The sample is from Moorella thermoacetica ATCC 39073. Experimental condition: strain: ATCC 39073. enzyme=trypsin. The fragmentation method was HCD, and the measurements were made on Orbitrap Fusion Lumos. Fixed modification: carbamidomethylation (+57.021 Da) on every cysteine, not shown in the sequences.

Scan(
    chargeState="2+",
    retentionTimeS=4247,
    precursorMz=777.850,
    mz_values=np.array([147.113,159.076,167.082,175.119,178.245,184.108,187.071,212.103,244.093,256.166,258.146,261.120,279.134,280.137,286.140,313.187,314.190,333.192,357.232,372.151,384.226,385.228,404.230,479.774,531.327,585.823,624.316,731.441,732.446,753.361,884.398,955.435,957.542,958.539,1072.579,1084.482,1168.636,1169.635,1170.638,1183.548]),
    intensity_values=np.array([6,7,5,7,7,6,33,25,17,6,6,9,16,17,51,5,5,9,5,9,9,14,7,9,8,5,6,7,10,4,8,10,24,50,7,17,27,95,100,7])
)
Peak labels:
y1 147.113
b3 244.093
y2 333.192
b4 372.151
y3 404.230
y5 624.316
y6 753.361
y7 884.398
y8 955.435
y9 1084.482
y10 1183.548
Matches:
* AGDQVEAMEGYAWK 0.90
Modifications: none
Molecular formula: C68H99N17O23S
Bond coverage: 10 of 13
Protein's organism: Moorella thermoacetica